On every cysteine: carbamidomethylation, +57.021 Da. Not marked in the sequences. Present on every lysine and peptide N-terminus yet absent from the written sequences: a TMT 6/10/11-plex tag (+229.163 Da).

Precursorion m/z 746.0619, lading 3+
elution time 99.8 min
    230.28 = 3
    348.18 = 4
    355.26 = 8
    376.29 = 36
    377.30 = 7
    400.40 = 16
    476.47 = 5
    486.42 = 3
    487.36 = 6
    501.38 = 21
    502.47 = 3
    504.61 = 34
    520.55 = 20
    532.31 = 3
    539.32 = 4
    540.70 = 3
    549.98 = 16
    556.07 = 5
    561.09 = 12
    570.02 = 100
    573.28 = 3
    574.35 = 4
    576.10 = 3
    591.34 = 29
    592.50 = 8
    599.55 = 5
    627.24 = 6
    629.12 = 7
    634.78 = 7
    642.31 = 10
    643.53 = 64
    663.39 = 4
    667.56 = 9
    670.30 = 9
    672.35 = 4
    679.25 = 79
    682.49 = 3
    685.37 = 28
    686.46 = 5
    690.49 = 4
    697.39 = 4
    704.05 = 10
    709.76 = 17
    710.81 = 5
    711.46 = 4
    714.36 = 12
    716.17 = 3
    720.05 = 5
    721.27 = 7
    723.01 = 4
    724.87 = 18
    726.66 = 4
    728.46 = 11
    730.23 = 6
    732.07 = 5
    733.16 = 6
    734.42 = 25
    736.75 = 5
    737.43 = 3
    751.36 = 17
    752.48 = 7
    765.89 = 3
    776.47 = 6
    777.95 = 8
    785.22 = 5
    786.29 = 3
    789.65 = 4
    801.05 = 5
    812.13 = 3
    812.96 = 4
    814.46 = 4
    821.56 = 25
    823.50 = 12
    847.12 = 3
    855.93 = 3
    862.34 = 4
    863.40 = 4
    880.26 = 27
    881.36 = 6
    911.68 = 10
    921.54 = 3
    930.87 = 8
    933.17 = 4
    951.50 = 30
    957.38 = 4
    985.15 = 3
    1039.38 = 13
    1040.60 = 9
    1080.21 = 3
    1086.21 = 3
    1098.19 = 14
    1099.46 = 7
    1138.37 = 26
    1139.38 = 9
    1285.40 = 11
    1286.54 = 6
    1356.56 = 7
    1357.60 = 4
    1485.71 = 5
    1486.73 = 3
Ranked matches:
* AVTPSPEQVFAECSQK (prob. 0.99)
PTMs: only the fixed ones
Theoretical neutral mass: 2235.1611 Da
Precursor error: +1.2 ppm
Intensity explained: 64%
Backbone bonds with an ion: 12 of 15
Protein match: Zinc finger ZZ-type and EF-hand domain-containing protein 1 (ZZEF1, O43149)
Organism: Homo sapiens
Neutral mass: 2235.164 Da
Residues whose order the peaks leave open: A1-V2, P4-S5, P6-E7
Fragment ions:
ion	m/z
y1+	376.29
y2+	504.61
y3+	591.34
y4+	751.36
y5+	880.26
y6+	951.50
y7++	549.98
y9++	663.39
y11++	776.47
b2+	400.40
b3+	501.38
b5+	685.37
b7+	911.68
b8+	1039.38
b8++	520.55
b9+	1138.37
b9++	570.02
b10++	643.53
b11+	1356.56
b11++	679.25
b12+	1485.71
b13++	823.50
b15++	930.87
y3-H2O+	573.28
y3-NH3+	574.35
b9-H2O++	561.09
y4-NH3+ or b12-H2O++	734.42
y1+ M+1	377.30
b3+ M+1	502.47
y3+ M+1	592.50
b5+ M+1	686.46
y4+ M+1	752.48
y5+ M+1	881.36
b9+ M+1	1139.38
b11+ M+1	1357.60
b12+ M+1	1486.73

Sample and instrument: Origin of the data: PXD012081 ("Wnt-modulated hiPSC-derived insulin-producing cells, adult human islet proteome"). Sample from Homo sapiens. Experimental condition: run type: fraction series; material: hiPSC-derived pancreatic endocrine cells and adult pancreatic islets (mixed in TMT pool); extract: basic pH reversed-phase peptide fraction. Proteolytic enzyme: trypsin. Acquired on Orbitrap Fusion with CID. Fragment tolerance: 0.5 m/z.